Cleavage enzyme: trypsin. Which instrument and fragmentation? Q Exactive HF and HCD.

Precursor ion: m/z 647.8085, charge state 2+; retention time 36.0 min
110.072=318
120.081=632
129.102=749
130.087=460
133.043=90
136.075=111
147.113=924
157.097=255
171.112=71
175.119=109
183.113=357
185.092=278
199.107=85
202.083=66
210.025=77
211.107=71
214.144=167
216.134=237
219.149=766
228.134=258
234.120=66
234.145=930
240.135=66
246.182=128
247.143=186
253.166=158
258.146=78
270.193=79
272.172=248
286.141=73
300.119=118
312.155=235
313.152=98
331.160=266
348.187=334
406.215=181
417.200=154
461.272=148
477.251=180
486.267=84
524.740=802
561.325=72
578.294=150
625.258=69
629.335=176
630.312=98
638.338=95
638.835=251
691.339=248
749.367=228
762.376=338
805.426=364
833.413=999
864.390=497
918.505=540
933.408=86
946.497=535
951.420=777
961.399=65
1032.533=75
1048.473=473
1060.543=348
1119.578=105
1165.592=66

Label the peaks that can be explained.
{"147.113": "y1", "246.182": "y2", "406.215": "y3", "477.251": "y4", "578.294": "y5", "749.367": "y7", "864.390": "y8", "951.420": "y9", "1048.473": "y10", "524.740": "y10²⁺", "247.143": "b2", "129.102": "y1-H2O", "130.087": "y1-NH3", "933.408": "y9-H2O", "219.149": "a2", "300.119": "internal-PSD", "120.081": "imm(F)", "133.043": "imm(C(cam))"}

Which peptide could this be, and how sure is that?
FVPSDGNTAC(+57.02)VK (prob. 99%)
Probably co-isolated: LREYEAALNSK (2+, m/z 647.34): y2 234.145, b2 270.193, y3 348.187, y4 461.272, b5 691.339, b6 762.376, b7 833.413, b8 946.497, b9 1060.543